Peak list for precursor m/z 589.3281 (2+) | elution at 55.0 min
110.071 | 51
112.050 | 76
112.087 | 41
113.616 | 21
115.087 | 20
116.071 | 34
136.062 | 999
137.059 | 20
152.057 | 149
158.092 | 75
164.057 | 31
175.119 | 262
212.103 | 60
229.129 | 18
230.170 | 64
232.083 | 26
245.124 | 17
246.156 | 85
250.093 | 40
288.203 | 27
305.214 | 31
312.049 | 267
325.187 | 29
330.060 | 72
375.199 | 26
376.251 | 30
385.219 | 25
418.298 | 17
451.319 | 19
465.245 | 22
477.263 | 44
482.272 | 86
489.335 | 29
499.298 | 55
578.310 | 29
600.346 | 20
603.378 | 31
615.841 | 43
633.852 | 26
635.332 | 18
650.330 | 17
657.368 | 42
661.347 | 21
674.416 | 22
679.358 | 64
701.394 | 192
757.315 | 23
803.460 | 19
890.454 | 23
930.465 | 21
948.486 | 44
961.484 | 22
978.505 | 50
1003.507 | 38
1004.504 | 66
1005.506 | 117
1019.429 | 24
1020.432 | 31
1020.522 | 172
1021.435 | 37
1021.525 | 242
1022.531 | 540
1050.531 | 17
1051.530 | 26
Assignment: [TMTpro]-ALNAEEAR - 0.90; else [TMTpro]-GDTTPNLR - 0.05
Bond coverage: 7 of 7; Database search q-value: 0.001; Precursor neutral mass: 1176.642 Da; Order not fixed by the main ion series: none
Fragment matches, taking the likeliest candidate:
- immonium R-NH3, 112.087
- y1-NH3, 158.092
- y1, 175.119
- y2-NH3, 229.129
- y2, 246.156
- intact tag, 305.214
- y3, 375.199
- b1, 376.251
- b2, 489.335
- b3, 603.378
- b4, 674.416
- b5, 803.460

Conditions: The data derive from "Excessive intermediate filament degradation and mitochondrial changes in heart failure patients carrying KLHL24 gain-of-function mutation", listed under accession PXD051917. The sample under study is from Homo sapiens. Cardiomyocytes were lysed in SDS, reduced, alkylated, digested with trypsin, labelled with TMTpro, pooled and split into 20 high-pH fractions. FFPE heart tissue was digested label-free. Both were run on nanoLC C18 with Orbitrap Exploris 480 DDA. Protein cleavage by trypsin. Instrument: Orbitrap Exploris 480 (fragmentation by HCD).